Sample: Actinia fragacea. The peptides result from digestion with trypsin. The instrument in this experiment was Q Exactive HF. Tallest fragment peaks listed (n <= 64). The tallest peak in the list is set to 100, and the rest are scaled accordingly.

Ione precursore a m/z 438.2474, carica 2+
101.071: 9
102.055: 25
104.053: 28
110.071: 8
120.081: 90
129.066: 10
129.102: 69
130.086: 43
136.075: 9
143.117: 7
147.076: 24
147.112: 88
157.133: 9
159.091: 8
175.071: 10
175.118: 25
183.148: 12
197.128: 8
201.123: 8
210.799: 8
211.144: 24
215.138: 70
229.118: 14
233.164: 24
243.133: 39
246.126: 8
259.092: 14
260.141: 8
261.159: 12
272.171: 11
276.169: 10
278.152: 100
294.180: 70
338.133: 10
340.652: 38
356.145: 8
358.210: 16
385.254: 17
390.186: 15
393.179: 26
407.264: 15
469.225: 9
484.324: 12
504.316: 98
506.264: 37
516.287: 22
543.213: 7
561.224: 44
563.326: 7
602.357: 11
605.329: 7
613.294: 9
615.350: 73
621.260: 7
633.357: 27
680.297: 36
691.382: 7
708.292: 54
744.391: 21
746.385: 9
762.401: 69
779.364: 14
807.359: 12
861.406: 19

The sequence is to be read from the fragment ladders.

Precursor m/z 438.2474 at 2+ works out to 874.480 Da neutral mass.

Beginning at water plus a proton (19.018), read the y ions from the C-terminus:
y1 147.112: +128.094 = K
y2 294.180: +147.068 = F
y3 407.264: +113.084 = L/I
y4 504.316: +97.052 = P
y5 633.357: +129.041 = E
y6 762.401: +129.044 = E
How far from the last y ion to MH+? 113.09 = L/I

b series, read from the N-terminus, beginning at a proton (1.007):
b2 243.133: +242.126 = a gap that may be E + L/I, or K + N (this step gives no order)
b4 469.225: +226.092 = a gap that may be E + P (this step gives no order)
Last b -> MH+ - H2O (whole peptide): 388.25 = residues left unassigned

Match: IEEPLFK, calculated mass 874.480 Da. The ladders do not distinguish L from I.

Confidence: 99%
Marked peaks:
  147.112 y(1)
  294.180 y(2)
  407.264 y(3)
  504.316 y(4)
  633.357 y(5)
  762.401 y(6)
  243.133 b(2)
  469.225 b(4)
  129.102 y(1)-H2O
  130.086 y(1)-NH3
  276.169 y(2)-H2O
  615.350 y(5)-H2O
  744.391 y(6)-H2O
  215.138 a(2)
  183.148 internal PL-CO
  211.144 internal PL
  233.164 internal LF-CO
  259.092 internal EE
  261.159 internal LF
  338.133 internal EEP-H2O
  356.145 internal EEP
  358.210 internal PLF
  102.055 immonium E
  120.081 immonium F